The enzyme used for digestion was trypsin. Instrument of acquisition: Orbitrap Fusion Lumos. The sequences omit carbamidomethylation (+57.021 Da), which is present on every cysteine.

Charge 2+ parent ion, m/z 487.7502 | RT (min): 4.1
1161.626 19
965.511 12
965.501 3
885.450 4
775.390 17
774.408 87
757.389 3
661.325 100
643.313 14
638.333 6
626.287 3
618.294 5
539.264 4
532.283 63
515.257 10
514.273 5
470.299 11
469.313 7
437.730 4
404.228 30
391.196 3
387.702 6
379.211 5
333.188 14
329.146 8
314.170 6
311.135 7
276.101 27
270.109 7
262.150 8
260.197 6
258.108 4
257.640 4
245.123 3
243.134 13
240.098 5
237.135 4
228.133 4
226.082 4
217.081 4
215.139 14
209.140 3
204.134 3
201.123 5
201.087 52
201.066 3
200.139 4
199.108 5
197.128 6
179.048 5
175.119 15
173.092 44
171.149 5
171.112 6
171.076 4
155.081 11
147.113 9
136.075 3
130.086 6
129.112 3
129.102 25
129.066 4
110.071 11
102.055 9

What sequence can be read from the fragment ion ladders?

The uncharged mass of the precursor at m/z 487.7502 (2+) is 973.486 Da.

Here is the y series, read from the C-terminus and starting from water plus a proton (19.018):
y1 175.119: +156.101 = R
y2 262.150: +87.031 = S
y3 333.188: +71.038 = A
y4 404.228: +71.040 = A
y5 532.283: +128.055 = Q
y6 661.325: +129.042 = E
y7 774.408: +113.083 = L/I
Gap between the last y ion and the whole peptide (MH+): 200.09 = possibly A + E (order not shown)

Stepping through the b ions from the N-terminus, beginning from a proton (1.007):
b2 201.087: +200.080 = possibly A + E (order not shown)
b3 314.170: +113.083 = L/I

Together the steps give {200.080}LEQAASR, with each open stretch written as its mass. Leu and Ile weigh the same, so both are written L.

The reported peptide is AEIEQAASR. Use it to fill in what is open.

AE weighs 200.080, for the gap of 200.080.
Its calculated mass is 973.483 Da, and the precursor gives 973.486.

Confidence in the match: secure, 99%
Peaks accounted for:
175.12 y1
262.15 y2
333.19 y3
404.23 y4
532.28 y5
661.33 y6
774.41 y7
201.09 b2
314.17 b3
245.12 y2-NH3
514.27 y5-H2O
515.26 y5-NH3
257.64 y5-H2O²⁺
643.31 y6-H2O
757.39 y7-NH3
173.09 a2
215.14 int(EI-CO)
240.10 int(EQ-H2O)
243.13 int(EI)
258.11 int(EQ)
311.14 int(EQA-H2O)
329.15 int(EQA)
102.06 imm(E)
129.11 imm(R)